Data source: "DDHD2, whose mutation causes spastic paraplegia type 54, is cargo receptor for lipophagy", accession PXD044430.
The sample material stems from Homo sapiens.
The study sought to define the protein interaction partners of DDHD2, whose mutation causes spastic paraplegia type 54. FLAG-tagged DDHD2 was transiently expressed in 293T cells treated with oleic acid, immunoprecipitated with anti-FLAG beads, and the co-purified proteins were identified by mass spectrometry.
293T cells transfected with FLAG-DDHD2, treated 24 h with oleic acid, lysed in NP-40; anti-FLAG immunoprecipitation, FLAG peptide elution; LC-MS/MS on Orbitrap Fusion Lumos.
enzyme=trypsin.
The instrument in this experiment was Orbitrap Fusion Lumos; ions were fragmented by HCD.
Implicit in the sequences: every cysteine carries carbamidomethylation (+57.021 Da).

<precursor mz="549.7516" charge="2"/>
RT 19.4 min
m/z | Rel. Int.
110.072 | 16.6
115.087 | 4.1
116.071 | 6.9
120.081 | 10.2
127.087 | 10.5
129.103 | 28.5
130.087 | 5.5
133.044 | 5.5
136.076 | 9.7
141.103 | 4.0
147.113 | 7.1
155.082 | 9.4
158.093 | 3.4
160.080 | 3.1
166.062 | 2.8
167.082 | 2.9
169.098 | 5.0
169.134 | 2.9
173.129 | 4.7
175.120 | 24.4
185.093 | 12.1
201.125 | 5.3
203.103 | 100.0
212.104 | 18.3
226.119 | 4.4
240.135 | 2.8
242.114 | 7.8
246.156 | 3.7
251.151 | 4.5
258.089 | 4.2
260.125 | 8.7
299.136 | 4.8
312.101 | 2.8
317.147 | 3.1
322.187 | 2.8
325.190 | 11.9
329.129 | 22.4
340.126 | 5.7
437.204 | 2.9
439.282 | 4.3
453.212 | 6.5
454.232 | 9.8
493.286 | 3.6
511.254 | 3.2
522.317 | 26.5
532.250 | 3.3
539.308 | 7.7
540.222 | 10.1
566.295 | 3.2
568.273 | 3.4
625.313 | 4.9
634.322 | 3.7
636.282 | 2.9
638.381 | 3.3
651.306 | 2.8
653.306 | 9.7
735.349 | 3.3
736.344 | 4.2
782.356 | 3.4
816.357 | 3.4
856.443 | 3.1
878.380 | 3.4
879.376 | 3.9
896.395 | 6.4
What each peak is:
* 133.044 = a1+
* 185.093 = y2-H2O+
* 203.103 = y2+
* 212.104 = int GGP
* 242.114 = y3-H2O+
* 258.089 = b2+
* 260.125 = y3+
* 299.136 = y4-H2O+
* 317.147 = y4+
* 325.190 = int PNL
* 329.129 = b3+
* 454.232 = int PNLE
* 511.254 = int PNLEG
* 540.222 = b5+
* 568.273 = int PNLEGG
* 625.313 = a6+
* 636.282 = b6-NH3+
* 653.306 = b6+
* 782.356 = b7+
* 878.380 = b9-H2O+
* 879.376 = b9-NH3+
* 896.395 = b9+
Peptide call: CPAPNLEGGPS
Match confidence: firm
Molecular formula: C45H71N13O17S
Error: +6.8 ppm
Precursor neutral mass: 1097.489 Da
Cleavage: one end was not made by the enzyme
Order not shown by the fragments: C1-P2, P4-N5, P10-S11